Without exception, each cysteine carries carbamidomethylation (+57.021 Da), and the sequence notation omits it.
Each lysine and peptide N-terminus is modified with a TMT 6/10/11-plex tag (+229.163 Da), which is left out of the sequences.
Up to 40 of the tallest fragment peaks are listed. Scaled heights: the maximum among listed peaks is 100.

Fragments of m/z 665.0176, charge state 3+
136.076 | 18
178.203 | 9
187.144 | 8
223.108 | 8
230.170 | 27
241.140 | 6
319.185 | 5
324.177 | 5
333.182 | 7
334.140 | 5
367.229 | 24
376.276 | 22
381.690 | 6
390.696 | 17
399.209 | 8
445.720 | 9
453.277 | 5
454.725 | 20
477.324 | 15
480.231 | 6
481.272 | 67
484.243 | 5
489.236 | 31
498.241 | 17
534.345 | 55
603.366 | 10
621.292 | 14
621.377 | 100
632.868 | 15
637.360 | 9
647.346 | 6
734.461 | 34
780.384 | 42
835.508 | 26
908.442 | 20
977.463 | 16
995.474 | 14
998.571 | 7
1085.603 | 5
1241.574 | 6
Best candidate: HNPSN[Deamidated]QSYTLSGTK
Conf.: secure
Chemical formula: C80[13C]8H139N21[15N]2O29; Monoisotopic mass: 1992.0318 Da; Precursor mass error: -0.4 ppm; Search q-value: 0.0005; Organism: Mus musculus; Order not shown by the fragments: P3-S4
Explained peaks:
136.076 | 18 [Y immonium]
178.203 | 9 [?]
187.144 | 8 [?]
223.108 | 8 [?]
230.170 | 27 [tag ion]
241.140 | 6 [b2^2]
319.185 | 5 [?]
324.177 | 5 [b4-18^2]
333.182 | 7 [b4^2]
334.140 | 5 [?]
367.229 | 24 [b1]
376.276 | 22 [y1]
381.690 | 6 [b5-18^2]
390.696 | 17 [b5^2]
399.209 | 8 [?]
445.720 | 9 [b6-18^2]
453.277 | 5 [a2]
454.725 | 20 [b6^2]
477.324 | 15 [y2]
480.231 | 6 [?]
481.272 | 67 [b2]
484.243 | 5 [?]
489.236 | 31 [b7-18^2]
498.241 | 17 [b7^2]
534.345 | 55 [y3]
603.366 | 10 [y4-18]
621.292 | 14 [b9-18^2]
621.377 | 100 [y4]
632.868 | 15 [?]
637.360 | 9 [?]
647.346 | 6 [b4-18]
734.461 | 34 [y5]
780.384 | 42 [b5]
835.508 | 26 [y6]
908.442 | 20 [b6]
977.463 | 16 [b7-18]
995.474 | 14 [b7]
998.571 | 7 [y7]
1085.603 | 5 [y8]
1241.574 | 6 [b9-18]

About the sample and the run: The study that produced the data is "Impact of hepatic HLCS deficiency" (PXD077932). Sample from Mus musculus. Sample conditions: run type: fraction series; material: liver; genotype: Hlcs floxed; time: 24 h fasted; tmt mix: eGFP-injected control and iCre-injected Hlcs liver knockout; fraction: 13. The peptides result from digestion with trypsin. The peptide ions were fragmented by HCD; the mass spectrometer was Orbitrap Fusion Lumos.